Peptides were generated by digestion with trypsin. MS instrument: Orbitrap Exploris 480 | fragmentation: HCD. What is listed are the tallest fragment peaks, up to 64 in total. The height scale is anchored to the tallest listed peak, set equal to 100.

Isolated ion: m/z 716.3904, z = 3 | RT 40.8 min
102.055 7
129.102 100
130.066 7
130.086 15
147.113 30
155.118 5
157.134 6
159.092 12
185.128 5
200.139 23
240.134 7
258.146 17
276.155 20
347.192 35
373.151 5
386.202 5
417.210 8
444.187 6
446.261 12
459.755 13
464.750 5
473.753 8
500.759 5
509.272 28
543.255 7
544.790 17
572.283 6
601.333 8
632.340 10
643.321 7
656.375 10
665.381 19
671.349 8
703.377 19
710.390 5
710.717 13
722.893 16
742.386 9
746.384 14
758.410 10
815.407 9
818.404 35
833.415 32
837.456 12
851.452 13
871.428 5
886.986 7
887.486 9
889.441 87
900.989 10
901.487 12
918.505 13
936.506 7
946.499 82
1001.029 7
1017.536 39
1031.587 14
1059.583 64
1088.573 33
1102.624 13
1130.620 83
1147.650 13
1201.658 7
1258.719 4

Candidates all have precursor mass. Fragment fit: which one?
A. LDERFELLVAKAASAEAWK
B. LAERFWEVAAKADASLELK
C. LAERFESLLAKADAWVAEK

Answer: C (LAERFESLLAKADAWVAEK). b and y ions with a match: 5 for A, 4 for B and 30 for C.

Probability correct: 0.99
Peak identities: 147.113 -> y1, 276.155 -> y2, 347.192 -> y3, 446.261 -> y4, 632.340 -> y5, 703.377 -> y6, 818.404 -> y7, 889.441 -> y8, 1017.536 -> y9, 509.272 -> y9^2, 1088.573 -> y10, 544.790 -> y10^2, 1201.658 -> y11, 601.333 -> y11^2, 185.128 -> b2, 746.384 -> b6, 833.415 -> b7, 417.210 -> b7^2, 946.499 -> b8, 473.753 -> b8^2, 1059.583 -> b9, 1130.620 -> b10, 1258.719 -> b11, 665.381 -> b12^2, 722.893 -> b13^2, 758.410 -> b14^2, 851.452 -> b15^2, 900.989 -> b16^2, 936.506 -> b17^2, 1001.029 -> b18^2, 129.102 -> y1-H2O, 130.086 -> y1-NH3, 258.146 -> y2-H2O, 130.066 -> y2-NH3^2, 871.428 -> y8-H2O, 500.759 -> y9-NH3^2, 815.407 -> b7-H2O, 464.750 -> b8-H2O^2, 656.375 -> b12-H2O^2, 157.134 -> a2, 918.505 -> a8, 1031.587 -> a9, 1102.624 -> a10, 710.390 -> prec-H2O^3, 710.717 -> prec-NH3^3, 200.139 -> AK internal, 373.151 -> DAW internal, 386.202 -> AKAD internal, 444.187 -> ADAW internal, 102.055 -> immonium E, 159.092 -> immonium W, 901.487 -> b16^2 13C